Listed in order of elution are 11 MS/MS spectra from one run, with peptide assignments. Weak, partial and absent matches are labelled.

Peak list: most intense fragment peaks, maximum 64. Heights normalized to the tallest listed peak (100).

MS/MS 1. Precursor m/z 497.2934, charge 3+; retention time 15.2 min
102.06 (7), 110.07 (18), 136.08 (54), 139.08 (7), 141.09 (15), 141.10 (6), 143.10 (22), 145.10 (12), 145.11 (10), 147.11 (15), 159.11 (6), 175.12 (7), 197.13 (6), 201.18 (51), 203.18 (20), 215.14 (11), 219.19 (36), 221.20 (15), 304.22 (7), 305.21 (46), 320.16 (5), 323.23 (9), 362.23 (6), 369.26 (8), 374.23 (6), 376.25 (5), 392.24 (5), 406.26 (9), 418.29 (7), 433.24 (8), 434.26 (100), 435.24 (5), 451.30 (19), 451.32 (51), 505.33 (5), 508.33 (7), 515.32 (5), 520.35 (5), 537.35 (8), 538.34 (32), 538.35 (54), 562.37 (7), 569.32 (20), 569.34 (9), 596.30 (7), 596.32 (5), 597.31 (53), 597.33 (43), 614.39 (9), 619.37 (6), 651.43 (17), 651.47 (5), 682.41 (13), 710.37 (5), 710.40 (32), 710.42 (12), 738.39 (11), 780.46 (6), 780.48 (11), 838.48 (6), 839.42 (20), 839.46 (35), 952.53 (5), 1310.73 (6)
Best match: [iTRAQ8plex]-EYIEISK[iTRAQ8plex], probable, 90%
Modifications: an iTRAQ 8-plex tag on the N-terminus and an iTRAQ 8-plex tag on K7
Residues whose order the peaks leave open: none
Fragment matches: imm E at 102.06, imm Y at 136.08, cleaved tag at 305.21, a1 at 406.26, b1 at 434.26, y1 at 451.32, y2 at 538.35, a2 at 569.32, b2 at 597.31, y3 at 651.43, a3 at 682.41, b3 at 710.40, y4 at 780.48, b4 at 839.46, b5 at 952.53

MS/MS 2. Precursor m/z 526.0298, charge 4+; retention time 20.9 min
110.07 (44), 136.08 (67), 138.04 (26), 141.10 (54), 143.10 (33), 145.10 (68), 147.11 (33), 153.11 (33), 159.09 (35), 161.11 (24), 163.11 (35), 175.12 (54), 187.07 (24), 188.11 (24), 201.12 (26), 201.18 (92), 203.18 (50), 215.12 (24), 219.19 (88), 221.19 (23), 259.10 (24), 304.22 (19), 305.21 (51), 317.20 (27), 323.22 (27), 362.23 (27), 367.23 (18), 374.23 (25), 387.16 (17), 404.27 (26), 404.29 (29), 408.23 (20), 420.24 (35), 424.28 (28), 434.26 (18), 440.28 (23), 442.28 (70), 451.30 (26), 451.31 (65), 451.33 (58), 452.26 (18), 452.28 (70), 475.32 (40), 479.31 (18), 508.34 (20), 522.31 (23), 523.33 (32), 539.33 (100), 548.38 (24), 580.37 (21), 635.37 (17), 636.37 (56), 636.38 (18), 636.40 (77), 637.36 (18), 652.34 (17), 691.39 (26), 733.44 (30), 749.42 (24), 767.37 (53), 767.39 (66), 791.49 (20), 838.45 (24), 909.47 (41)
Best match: [iTRAQ8plex]-FAEDAALSSN[Deamidated]GPPPPAVR, likely, 75% or [iTRAQ8plex]-FAEDAALSSNGPPPPAVR via the M+1 peak, unlikely, 15%
Fragment matches for the leading candidate: y1 at 175.12, y7^2 at 367.23, a1 at 424.28, y4 at 442.28, b1 at 452.28, y5-NH3 at 522.31, y5 at 539.33, y6 at 636.38, y7 at 733.44, b4 at 767.39, b6 at 909.47

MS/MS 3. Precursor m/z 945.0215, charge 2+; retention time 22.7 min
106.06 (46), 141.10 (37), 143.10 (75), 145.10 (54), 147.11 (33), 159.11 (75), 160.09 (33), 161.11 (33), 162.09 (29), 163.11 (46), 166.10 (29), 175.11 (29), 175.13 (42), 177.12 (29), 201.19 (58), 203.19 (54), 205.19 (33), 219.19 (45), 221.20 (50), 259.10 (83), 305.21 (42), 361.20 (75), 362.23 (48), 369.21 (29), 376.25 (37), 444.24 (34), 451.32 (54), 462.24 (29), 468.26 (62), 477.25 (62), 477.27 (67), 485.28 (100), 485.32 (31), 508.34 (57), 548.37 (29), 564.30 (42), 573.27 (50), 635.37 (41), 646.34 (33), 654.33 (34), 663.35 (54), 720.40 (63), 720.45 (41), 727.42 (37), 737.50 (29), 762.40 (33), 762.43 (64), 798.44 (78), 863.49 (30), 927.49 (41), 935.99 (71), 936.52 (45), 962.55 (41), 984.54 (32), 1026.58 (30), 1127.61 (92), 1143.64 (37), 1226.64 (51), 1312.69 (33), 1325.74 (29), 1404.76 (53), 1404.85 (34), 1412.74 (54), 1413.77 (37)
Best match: [iTRAQ8plex]-GN[Deamidated]SVVTVEALEPVNR, confident, 98%
Modifications: an iTRAQ 8-plex tag on the N-terminus and deamidation on N2
Residues whose order the peaks leave open: L10-E11, P12-R15
Fragment matches: b1 at 362.23, y4-NH3 at 468.26, b2 at 477.27, y4 at 485.28, b3 at 564.30, a4 at 635.37, b4-NH3 at 646.34, b4 at 663.35, y6 at 727.42, b5 at 762.43, y7 at 798.44, b6 at 863.49, y8 at 927.49, precursor-NH3^2 at 936.52, b7 at 962.55, y9 at 1026.58, y10 at 1127.61, y12 at 1325.74, b11 at 1404.76

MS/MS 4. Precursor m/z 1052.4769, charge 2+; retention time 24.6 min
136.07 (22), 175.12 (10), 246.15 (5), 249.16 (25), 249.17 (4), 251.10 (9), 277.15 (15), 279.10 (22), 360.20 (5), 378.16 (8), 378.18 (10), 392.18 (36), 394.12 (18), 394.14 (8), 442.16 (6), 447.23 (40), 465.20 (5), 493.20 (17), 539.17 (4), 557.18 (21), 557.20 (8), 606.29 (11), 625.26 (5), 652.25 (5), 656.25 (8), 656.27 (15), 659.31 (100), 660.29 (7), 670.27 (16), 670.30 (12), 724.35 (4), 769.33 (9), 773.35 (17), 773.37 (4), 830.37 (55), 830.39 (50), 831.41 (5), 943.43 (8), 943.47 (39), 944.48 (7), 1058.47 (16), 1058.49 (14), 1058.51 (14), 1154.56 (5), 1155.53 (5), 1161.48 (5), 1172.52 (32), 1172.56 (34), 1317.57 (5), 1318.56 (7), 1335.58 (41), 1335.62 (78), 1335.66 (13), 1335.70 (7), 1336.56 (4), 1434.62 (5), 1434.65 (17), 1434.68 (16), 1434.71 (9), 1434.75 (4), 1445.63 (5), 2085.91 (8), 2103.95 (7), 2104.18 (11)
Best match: IYDYDVYNDLGNPDSNAR, confident, 99%
Modifications: none
Residues whose order the peaks leave open: I1-Y2, Y4-D5, P13-D14
Fragment matches: imm Y at 136.07, y1 at 175.12, y2 at 246.15, a2 at 249.16, int(YD-CO) at 251.10, b2 at 277.15, int(YD) at 279.10, y3 at 360.20, int(YDV) at 378.16, b3 at 392.18, int(DYD) at 394.12, int(YDY) at 442.16, y4 at 447.23, b5-H2O at 652.25, y6 at 659.31, b5 at 670.27, b6 at 769.33, y7 at 773.35, y8 at 830.37, y9 at 943.47, y10 at 1058.49, b9 at 1161.48, y11 at 1172.52, y12-H2O at 1317.57, y12-NH3 at 1318.56, y12 at 1335.58, y13 at 1434.65, b12 at 1445.63

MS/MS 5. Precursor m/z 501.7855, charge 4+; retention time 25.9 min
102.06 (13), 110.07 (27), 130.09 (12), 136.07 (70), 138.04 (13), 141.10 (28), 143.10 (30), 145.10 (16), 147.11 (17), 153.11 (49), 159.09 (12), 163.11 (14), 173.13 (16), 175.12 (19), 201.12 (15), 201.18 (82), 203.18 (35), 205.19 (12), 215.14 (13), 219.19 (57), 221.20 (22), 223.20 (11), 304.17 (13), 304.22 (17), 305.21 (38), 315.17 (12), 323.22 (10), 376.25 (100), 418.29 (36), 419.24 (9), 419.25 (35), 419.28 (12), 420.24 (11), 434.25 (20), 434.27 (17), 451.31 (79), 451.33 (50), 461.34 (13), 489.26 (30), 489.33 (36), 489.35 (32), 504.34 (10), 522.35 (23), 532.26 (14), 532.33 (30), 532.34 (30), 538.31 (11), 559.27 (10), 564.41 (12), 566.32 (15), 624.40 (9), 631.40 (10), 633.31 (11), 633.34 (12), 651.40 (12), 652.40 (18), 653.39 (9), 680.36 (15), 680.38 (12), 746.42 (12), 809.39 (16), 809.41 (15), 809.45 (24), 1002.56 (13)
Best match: [iTRAQ8plex]-NFNEITSIEEAK[iTRAQ8plex] via the M+1 peak, likely, 65% or something else, unlikely, 35%
Fragment matches: imm E at 102.06, b1 at 419.25, y2 at 522.35, b2 at 566.32, y3 at 651.40, y3 iso1 at 652.40, b3 at 680.36, b4 at 809.41

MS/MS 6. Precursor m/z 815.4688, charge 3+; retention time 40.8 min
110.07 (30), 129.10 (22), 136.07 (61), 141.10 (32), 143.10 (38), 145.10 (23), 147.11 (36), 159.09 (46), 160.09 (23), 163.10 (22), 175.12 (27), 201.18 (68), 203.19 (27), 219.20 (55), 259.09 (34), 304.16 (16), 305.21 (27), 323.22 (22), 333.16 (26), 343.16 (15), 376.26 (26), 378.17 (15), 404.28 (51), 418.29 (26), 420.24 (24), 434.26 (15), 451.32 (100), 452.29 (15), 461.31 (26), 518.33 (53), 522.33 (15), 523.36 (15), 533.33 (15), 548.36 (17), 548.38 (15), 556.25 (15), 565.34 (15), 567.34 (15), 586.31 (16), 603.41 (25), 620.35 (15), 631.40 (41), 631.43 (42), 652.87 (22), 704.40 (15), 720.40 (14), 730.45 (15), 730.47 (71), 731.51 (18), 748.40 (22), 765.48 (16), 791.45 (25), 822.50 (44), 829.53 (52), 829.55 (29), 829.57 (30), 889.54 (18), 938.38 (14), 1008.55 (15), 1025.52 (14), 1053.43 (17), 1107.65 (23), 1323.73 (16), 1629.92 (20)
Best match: [iTRAQ8plex]-VGGIVVYDNTLWGGSVAK[iTRAQ8plex] via the M+1 peak, likely, 80% or [iTRAQ8plex]-VGGIVVYDN[Deamidated]TLWGGSVAK[iTRAQ8plex], unlikely, 20%
Fragment matches for the leading candidate: imm Y at 136.07, imm W at 159.09, cleaved tag at 305.21, int(VYD) at 378.17, b1 at 404.28, y1 at 451.32, b2 at 461.31, b3 at 518.33, y3-H2O at 603.41, b4 at 631.40, b5 at 730.47, y5 at 765.48, y6 at 822.50, b6 at 829.55, b8 at 1107.65

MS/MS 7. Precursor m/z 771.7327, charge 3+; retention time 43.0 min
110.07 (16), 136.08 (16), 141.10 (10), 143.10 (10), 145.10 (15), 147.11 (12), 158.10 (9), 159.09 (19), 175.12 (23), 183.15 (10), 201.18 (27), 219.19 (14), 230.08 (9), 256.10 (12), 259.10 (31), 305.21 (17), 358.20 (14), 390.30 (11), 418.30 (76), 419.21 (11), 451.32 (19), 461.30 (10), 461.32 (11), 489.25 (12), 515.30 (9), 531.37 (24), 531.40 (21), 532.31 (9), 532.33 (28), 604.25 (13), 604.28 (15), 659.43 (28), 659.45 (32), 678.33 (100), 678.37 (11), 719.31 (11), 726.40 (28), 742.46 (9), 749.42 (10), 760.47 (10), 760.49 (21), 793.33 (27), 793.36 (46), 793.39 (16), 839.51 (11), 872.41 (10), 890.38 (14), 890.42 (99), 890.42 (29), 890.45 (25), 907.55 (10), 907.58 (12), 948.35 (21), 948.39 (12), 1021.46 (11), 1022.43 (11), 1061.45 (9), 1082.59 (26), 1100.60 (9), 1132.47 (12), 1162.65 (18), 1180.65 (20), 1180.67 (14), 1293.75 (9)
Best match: [iTRAQ8plex]-ILQTFNGTIMPN[Deamidated]GGQNFR, confident, 99%
Modifications: an iTRAQ 8-plex tag on the N-terminus and deamidation on N12
Residues whose order the peaks leave open: L2-Q3, N6-I9, G13-F17
Fragment matches: y1 at 175.12, cleaved tag at 305.21, a1 at 390.30, b1 at 418.30, y5-NH3 at 604.28, b3 at 659.45, y6 at 678.33, b4 at 760.49, y7 at 793.36, y8 at 890.42, b5 at 907.55, y9 at 1021.46, b8-NH3 at 1162.65

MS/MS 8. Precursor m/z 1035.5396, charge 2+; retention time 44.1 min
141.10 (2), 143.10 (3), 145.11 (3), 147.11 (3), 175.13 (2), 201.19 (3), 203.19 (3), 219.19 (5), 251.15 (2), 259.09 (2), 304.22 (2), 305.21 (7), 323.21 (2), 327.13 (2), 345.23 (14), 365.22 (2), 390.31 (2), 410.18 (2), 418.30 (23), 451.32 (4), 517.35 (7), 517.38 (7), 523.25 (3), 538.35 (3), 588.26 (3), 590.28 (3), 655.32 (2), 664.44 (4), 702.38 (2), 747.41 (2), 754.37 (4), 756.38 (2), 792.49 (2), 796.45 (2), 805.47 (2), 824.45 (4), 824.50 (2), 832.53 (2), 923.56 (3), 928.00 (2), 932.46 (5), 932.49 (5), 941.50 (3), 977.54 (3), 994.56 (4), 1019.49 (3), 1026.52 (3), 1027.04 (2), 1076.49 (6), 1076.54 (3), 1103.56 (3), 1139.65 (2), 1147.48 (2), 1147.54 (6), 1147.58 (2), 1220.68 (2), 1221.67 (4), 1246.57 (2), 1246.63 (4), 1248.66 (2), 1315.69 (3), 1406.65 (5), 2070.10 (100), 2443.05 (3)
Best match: no peptide assigned

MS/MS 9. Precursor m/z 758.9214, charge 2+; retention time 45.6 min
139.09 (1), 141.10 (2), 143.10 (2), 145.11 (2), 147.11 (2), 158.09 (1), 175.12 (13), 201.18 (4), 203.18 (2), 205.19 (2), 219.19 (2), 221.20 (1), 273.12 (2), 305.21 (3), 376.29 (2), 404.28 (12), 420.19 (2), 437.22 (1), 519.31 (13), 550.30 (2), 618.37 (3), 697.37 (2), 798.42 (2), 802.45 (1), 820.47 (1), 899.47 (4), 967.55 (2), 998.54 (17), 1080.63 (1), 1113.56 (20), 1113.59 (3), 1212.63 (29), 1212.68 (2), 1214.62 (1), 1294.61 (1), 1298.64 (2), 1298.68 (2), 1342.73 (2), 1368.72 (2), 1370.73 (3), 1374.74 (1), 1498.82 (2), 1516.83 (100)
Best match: [iTRAQ8plex]-VDVTTFLFDR, confident, 99%
Modifications: an iTRAQ 8-plex tag on the N-terminus
Residues whose order the peaks leave open: F8-D9
Fragment matches: y1-NH3 at 158.09, y1 at 175.12, y2-NH3 at 273.12, cleaved tag at 305.21, a1 at 376.29, b1 at 404.28, y3-NH3 at 420.19, y3 at 437.22, b2 at 519.31, y4 at 550.30, b3 at 618.37, y5 at 697.37, y6 at 798.42, b5-H2O at 802.45, b5 at 820.47, y7 at 899.47, b6 at 967.55, y8 at 998.54, b7 at 1080.63, y9 at 1113.56, b9 at 1342.73

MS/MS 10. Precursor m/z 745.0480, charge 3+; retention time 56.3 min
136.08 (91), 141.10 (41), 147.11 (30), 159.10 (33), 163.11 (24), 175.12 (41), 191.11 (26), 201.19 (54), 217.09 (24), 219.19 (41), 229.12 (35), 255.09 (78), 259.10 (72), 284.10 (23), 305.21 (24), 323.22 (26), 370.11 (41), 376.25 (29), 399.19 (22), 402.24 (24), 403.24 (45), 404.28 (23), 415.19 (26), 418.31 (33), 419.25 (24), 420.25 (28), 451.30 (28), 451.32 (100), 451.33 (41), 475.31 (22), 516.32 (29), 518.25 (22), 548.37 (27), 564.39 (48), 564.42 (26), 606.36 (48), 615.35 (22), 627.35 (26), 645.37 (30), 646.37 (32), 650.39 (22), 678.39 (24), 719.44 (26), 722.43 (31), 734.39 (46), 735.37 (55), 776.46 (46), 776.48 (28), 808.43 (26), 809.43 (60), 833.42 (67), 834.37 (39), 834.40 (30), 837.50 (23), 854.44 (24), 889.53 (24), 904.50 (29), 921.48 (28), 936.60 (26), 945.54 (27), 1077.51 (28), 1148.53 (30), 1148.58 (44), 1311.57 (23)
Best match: [iTRAQ8plex]-NAEDVAEDYLYELIDR via the M+1 peak, unlikely, 35% or something else, likely, 65%
Fragment matches: imm Y at 136.08, y1 at 175.12, y3 at 403.24, b1 at 419.25, y4 at 516.32, y5-H2O at 627.35, y5 at 645.37, y6 at 808.43, y6 iso1 at 809.43, b5 at 833.42, y7-NH3 at 904.50, b8 at 1148.53

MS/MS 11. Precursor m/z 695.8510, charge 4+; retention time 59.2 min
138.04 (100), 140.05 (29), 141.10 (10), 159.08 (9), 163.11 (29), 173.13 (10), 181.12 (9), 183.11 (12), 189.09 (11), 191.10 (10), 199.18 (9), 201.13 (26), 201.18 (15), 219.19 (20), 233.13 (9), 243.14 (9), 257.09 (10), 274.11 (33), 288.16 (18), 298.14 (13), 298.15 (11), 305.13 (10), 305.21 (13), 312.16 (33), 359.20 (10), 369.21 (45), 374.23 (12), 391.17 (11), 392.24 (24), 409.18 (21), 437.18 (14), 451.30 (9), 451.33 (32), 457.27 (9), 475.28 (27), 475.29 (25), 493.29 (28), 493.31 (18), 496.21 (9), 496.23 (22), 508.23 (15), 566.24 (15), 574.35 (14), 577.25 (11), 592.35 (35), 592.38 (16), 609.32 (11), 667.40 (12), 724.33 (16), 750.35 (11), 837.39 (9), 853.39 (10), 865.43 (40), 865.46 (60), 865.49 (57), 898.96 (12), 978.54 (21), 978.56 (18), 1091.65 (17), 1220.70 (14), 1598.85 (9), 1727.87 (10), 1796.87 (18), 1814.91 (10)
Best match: unidentified

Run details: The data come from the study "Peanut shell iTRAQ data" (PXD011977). Sample origin: Arachis hypogaea. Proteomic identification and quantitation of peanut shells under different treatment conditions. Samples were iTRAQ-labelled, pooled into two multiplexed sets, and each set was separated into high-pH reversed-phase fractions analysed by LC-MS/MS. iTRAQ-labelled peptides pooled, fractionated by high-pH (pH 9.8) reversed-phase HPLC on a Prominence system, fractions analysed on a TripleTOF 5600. Recorded for this sample: run type: fraction series; material: shell; extract: high-pH reversed-phase peptide fraction; itraq channels: mixed treatment conditions. The proteins underwent trypsin digestion. The measurements were made on TripleTOF 5600.